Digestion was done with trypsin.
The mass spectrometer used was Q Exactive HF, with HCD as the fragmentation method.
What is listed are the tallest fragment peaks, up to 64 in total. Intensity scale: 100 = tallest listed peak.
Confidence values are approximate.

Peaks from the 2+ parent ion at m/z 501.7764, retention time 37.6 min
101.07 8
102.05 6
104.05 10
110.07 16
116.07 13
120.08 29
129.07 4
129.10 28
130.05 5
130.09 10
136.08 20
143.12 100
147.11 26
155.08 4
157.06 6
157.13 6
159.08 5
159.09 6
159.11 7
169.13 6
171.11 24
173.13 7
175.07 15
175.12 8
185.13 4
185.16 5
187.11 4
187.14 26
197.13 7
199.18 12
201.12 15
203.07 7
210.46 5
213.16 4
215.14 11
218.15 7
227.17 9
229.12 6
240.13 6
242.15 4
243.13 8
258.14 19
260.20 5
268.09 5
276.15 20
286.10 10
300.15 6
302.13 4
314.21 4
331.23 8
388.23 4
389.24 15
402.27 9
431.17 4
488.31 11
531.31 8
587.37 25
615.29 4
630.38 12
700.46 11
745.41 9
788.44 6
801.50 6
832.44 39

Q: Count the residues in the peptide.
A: Residues: 10.

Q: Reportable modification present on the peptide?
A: None.

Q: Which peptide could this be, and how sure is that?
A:
#1 GISDVEALAK: near certain, 99%

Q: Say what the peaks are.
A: 147.11 -> y1, 218.15 -> y2, 331.23 -> y3, 402.27 -> y4, 531.31 -> y5, 630.38 -> y6, 745.41 -> y7, 832.44 -> y8, 171.11 -> b2, 258.14 -> b3, 129.10 -> y1-18, 130.09 -> y1-17, 201.12 -> y2-17, 314.21 -> y3-17, 240.13 -> b3-18, 143.12 -> a2, 300.15 -> internal-VEA, 302.13 -> internal-SDV, 431.17 -> internal-SDVE, 102.05 -> immonium E

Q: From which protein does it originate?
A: Uncharacterized protein LOC116297910 (LOC116297910, A0A6P8I3Q6, Actinia tenebrosa), residues 525 to 534.